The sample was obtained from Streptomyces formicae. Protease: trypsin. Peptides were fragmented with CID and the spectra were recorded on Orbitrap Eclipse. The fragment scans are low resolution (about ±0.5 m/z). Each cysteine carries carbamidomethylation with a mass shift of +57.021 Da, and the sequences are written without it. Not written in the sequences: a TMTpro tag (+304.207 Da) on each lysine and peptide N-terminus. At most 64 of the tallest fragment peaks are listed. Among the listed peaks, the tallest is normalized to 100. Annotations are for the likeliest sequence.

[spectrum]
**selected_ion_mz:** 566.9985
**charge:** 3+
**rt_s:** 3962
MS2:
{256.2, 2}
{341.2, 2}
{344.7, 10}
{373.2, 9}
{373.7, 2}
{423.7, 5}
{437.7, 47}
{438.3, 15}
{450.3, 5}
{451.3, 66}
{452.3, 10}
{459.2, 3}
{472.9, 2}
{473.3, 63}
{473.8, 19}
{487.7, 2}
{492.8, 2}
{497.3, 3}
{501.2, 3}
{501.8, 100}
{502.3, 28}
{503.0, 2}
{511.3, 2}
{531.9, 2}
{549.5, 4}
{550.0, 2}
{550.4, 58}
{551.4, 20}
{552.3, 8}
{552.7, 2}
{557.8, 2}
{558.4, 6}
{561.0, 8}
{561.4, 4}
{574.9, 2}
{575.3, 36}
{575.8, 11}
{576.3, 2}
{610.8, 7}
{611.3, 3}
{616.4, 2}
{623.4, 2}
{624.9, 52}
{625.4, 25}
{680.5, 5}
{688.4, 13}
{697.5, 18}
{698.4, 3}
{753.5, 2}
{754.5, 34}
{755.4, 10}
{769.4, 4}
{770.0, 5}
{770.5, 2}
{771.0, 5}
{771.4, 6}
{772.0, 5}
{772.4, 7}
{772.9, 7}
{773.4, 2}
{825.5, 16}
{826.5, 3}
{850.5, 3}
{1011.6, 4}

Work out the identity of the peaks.
- 451.3: y1 +K
- 550.4: y2 +V
- 697.5: y3 +F
- 754.5: y4 +G
- 825.5: y5 +A
- 1011.6: y7 +GE
- 688.4: b3 +FVH
- 344.7: b3++
- 373.2: b4++ +G
- 437.7: b5++ +E
- 473.3: b6++ +A
- 501.8: b7++ +G
- 575.8: b8++ +F
- 680.5: y3-NH3
- 561.0: parent-H2O+++
- 698.4: y3 isotope
- 755.4: y4 isotope
- 826.5: y5 isotope

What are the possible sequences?
FVHGEAGFVK - 0.99

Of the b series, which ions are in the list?
b3, b4, b5, b6, b7 and b8.

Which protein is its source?
Iron utilization protein (KY5_1423, A0A291Q3Y7), residues 218 to 227.

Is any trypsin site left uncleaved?
The peptide contains none.

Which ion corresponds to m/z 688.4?
The peak at m/z 688.4 is the ion b3, which here means the first 3 residues (FVH), charge 1+.